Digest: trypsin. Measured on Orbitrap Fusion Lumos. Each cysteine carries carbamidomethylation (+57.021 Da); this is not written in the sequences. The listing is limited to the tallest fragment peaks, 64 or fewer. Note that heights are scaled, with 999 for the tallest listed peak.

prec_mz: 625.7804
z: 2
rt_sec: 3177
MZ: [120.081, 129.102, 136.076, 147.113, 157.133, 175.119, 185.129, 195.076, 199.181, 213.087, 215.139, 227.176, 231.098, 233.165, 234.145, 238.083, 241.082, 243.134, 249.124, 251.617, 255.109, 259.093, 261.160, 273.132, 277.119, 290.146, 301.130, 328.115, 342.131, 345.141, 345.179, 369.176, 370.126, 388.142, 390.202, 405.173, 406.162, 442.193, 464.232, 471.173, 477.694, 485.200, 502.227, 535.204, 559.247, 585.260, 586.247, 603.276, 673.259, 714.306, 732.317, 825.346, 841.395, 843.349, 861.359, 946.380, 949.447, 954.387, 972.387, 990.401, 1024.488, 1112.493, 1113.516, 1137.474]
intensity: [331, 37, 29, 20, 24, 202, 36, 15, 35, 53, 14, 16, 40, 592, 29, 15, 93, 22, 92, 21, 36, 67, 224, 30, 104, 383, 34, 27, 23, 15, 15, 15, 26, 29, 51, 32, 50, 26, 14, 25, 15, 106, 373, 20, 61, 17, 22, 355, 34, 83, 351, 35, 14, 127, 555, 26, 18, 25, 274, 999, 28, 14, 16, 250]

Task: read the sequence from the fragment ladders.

Precursor: m/z 625.7804; charge: 2+; neutral mass: 1249.546 Da.

y ions: C-terminus first, starting mass water plus a proton (19.018):
y1 175.119: +156.101 = R
y2 290.146: +115.027 = D
y3 405.173: +115.027 = D
y4 502.227: +97.054 = P
y5 603.276: +101.049 = T
y6 732.317: +129.041 = E
y7 861.359: +129.042 = E
y8 990.401: +129.042 = E
y9 1137.474: +147.073 = F
Interval from the last y ion to the full peptide (MH+): 113.08 = L/I

Reading from the N-terminal end, the b series starts at a proton (1.007):
b2 261.160: +260.153 = a gap consistent with F + L/I
b3 390.202: +129.042 = E

Match: LFEEETPDDR, calculated mass 1249.546 Da. The mass differences alone cannot distinguish L from I.

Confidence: very high
Annotation: 990.401 y8+ | 233.165 a2+ | 861.359 y7+ | 290.146 y2+ | 502.227 y4+ | 603.276 y5+ | 732.317 y6+ | 120.081 F immonium | 972.387 y8-H2O+ | 1137.474 y9+ | 261.160 b2+ | 175.119 y1+ | 843.349 y7-H2O+ | 485.200 y4-NH3+ | 277.119 internal FE | 241.082 internal EE-H2O | 249.124 internal FE-CO | 714.306 y6-H2O+ | 259.093 internal EE | 213.087 internal PD | 390.202 b3+ | 406.162 internal FEE | 231.098 internal ET | 405.173 y3+ | 388.142 y3-NH3+ | 328.115 internal PDD | 586.247 y5-NH3+ | 535.204 internal FEEE | 585.260 y5-H2O+